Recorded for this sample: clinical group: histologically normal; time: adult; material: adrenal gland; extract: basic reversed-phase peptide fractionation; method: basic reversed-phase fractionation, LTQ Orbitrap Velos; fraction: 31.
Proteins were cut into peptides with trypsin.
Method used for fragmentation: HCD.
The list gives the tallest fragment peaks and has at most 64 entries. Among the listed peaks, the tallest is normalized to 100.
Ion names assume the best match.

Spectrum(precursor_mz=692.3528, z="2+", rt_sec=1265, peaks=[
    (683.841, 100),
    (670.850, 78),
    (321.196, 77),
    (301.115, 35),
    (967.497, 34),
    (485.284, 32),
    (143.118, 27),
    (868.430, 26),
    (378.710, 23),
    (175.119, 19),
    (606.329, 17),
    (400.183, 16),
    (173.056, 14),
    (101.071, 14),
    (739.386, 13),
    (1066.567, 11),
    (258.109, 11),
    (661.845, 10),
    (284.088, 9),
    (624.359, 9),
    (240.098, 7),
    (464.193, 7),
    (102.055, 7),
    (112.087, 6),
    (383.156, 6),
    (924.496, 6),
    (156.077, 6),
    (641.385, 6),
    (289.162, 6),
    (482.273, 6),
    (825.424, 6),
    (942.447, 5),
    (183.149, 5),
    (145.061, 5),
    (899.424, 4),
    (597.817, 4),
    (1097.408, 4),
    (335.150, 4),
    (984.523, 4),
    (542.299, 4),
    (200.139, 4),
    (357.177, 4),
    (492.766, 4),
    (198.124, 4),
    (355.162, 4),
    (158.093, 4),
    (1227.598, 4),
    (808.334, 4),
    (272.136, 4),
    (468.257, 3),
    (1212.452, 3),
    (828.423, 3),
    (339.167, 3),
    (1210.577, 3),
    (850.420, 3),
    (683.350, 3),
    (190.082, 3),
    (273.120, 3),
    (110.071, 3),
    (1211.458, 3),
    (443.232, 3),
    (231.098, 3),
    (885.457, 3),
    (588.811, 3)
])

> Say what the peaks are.
y(1)+ (175.119); y(3)+ (289.162); y(5)+ (485.284); y(6)+ (641.385); y(6)++ (321.196); y(7)++ (378.710); y(8)+ (885.457); y(8)++ (443.232); y(9)+ (984.523); y(9)++ (492.766); y(10)++ (542.299); y(11)++ (606.329); b(1)+ (173.056); b(2)+ (301.115); b(3)+ (400.183); b(7)+ (899.424); y(1)-NH3+ (158.093); y(3)-NH3+ (272.136); y(5)-NH3+ (468.257); y(6)-NH3+ (624.359); y(7)-NH3+ (739.386); y(8)-NH3+ (868.430); y(9)-NH3+ (967.497); y(10)-NH3+ (1066.567); y(11)-NH3++ (597.817); b(2)-NH3+ (284.088); b(3)-NH3+ (383.156); a(1)+ (145.061); a(2)+ (273.120); parent-H2O++ (683.350); parent-NH3++ (683.841); immonium Q (101.071); immonium E (102.055); immonium R-NH3 (112.087)

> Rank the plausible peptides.
(+43.01)-EQVVEDRPVGGR [almost certain]

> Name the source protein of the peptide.
Golgi membrane protein 1 (GOLM1, Q8NBJ4), residues 277 to 288.

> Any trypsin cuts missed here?
No.